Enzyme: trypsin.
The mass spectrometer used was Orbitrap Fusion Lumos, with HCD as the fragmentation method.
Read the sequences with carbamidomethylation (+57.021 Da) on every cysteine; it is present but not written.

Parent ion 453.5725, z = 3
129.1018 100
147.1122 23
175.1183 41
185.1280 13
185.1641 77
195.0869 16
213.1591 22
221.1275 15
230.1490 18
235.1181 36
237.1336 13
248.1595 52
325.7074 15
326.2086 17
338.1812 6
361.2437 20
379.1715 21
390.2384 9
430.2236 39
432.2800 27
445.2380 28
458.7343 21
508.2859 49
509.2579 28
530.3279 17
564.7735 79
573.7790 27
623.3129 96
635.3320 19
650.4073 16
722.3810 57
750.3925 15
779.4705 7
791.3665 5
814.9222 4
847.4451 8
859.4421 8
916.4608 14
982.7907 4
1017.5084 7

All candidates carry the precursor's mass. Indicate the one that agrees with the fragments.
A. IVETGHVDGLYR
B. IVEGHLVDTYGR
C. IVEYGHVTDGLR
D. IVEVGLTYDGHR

A; IVETGHVDGLYR.

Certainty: very strong
Peak identities: 175.1183 (y1); 185.1641 (a2); 195.0869 (internal GH); 213.1591 (b2); 237.1336 (internal HV); 338.1812 (y2); 430.2236 (y7^2); 458.7343 (y8^2); 508.2859 (y4); 509.2579 (y9^2); 564.7735 (y10-H2O^2); 573.7790 (y10^2); 623.3129 (y5); 722.3810 (y6); 859.4421 (y7); 916.4608 (y8); 1017.5084 (y9)